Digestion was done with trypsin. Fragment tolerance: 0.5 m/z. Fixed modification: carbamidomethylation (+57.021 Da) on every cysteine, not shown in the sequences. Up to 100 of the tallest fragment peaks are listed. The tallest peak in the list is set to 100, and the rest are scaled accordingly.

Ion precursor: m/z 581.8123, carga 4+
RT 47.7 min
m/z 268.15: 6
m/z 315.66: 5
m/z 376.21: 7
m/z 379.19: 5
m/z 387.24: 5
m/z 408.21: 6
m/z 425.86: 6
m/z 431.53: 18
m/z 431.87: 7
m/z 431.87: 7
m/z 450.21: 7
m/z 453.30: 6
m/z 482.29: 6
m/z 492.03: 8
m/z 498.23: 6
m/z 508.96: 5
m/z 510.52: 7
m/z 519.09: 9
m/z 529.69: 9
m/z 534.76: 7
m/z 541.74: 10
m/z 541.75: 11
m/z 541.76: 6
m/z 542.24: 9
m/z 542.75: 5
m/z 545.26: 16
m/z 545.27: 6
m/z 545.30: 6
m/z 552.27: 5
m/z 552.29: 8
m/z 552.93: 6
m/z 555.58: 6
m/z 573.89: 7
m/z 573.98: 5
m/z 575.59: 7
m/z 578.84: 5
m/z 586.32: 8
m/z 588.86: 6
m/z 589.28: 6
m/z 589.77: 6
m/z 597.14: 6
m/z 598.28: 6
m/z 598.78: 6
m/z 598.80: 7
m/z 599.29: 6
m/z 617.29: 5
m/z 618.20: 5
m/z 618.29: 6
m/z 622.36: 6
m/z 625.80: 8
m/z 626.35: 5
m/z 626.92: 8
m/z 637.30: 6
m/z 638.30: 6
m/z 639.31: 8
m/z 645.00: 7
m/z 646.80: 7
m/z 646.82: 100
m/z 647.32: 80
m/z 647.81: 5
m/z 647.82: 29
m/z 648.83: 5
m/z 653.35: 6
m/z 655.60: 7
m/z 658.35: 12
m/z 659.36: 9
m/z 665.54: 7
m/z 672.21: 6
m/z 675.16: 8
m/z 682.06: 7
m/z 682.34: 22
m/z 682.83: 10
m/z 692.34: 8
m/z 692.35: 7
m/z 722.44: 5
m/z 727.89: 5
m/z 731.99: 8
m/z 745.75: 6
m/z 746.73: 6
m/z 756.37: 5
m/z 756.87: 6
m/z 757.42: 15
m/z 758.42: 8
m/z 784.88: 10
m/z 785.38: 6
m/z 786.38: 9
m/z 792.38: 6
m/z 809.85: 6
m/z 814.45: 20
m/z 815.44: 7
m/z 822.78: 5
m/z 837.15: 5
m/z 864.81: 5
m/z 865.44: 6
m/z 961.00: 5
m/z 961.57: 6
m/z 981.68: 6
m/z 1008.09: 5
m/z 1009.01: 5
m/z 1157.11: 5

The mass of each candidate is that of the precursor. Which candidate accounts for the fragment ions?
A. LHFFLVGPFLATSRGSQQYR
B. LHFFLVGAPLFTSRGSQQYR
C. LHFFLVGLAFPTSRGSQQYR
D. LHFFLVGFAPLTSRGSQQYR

Pick D, LHFFLVGFAPLTSRGSQQYR.

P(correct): 0.99
Assignments:
529.69	b14³⁺
541.75	y9²⁺
545.26	b4
646.82	y11²⁺
658.35	b5
682.34	y12²⁺
692.34	y18³⁺
757.42	b6
758.42	b6 13C
784.88	y14²⁺ or b14-H2O²⁺
786.38	a7
814.45	b7
815.44	b7 13C
961.57	b8